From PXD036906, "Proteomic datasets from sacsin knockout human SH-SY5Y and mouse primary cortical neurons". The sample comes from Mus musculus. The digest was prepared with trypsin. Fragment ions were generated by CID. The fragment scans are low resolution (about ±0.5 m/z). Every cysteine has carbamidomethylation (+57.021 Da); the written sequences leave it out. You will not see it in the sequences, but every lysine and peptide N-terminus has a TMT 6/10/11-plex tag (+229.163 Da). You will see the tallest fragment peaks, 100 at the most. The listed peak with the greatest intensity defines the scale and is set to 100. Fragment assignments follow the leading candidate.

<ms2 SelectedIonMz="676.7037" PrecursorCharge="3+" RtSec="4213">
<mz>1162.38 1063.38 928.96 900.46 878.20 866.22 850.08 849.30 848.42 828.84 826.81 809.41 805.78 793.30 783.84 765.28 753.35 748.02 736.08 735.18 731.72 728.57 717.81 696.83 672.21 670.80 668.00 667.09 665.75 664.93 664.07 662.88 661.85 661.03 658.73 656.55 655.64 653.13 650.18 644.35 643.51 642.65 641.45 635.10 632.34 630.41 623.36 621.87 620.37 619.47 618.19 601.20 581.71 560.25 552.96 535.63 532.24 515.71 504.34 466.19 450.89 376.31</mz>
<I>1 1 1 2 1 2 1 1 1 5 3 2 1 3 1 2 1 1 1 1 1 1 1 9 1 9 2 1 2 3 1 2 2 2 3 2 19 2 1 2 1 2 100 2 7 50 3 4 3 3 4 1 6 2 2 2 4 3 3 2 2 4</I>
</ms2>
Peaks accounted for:
m/z 376.31: y1
m/z 504.34: y2
m/z 618.19: y3
m/z 900.46: b6
m/z 532.24: b7++
m/z 581.71: b8++
m/z 632.34: b9++
m/z 661.85: y9-H2O++
m/z 623.36: b9-H2O++
m/z 696.83: b10-H2O++
Possible peptides:
- NSPCLVYVTFNQK 0.90
Monoisotopic mass: 2027.0916 Da | Precursor error: -1.1 ppm | Explained intensity: 15% | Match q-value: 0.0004 | Precursor neutral mass: 2027.089 Da | Order not fixed by the main ion series: N1-V6